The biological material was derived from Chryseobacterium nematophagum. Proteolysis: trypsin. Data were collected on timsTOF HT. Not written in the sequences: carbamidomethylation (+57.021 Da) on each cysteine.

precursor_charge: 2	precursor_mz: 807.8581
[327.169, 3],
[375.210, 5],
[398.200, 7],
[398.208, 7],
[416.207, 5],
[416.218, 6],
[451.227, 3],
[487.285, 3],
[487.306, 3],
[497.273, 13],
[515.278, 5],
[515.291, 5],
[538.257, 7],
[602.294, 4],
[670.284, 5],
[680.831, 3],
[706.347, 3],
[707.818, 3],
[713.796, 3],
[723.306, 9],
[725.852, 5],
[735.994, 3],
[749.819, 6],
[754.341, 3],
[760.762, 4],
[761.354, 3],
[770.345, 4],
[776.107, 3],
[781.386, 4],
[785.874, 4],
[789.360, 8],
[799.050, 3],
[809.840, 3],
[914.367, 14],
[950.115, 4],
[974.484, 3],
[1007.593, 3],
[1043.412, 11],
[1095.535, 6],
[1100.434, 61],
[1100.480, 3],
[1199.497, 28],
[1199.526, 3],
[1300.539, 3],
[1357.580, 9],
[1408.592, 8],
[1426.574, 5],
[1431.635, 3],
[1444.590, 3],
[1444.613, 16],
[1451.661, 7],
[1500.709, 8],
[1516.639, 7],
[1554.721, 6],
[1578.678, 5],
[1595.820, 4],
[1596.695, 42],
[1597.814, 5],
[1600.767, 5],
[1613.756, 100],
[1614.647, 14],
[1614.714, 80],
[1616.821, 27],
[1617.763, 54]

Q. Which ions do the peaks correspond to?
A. 451.227 = y3, 538.257 = y4, 754.341 = y6, 914.367 = y7, 1043.412 = y8, 1100.434 = y9, 1199.497 = y10, 1300.539 = y11, 1357.580 = y12, 1444.590 = y13, 416.218 = b5, 515.278 = b6, 670.284 = y12-H2O++, 1426.574 = y13-H2O, 713.796 = y13-H2O++, 749.819 = y14-NH3++, 398.200 = b5-H2O, 497.273 = b6-H2O, 487.285 = a6, 1614.714 = prec

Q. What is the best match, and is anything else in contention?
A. VASGTVGQ[Deamidated]CDTSFER
Posterior probability: 99%

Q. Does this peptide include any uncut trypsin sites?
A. No.

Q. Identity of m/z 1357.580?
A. At m/z 1357.580 the ion is y12, which denotes the last 12 residues (GTVGQCDTSFER), charge 1+.

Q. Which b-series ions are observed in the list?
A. b5 and b6.

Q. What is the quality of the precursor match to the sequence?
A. The mass error is +1.5 ppm, as the calculated m/z is 807.8569.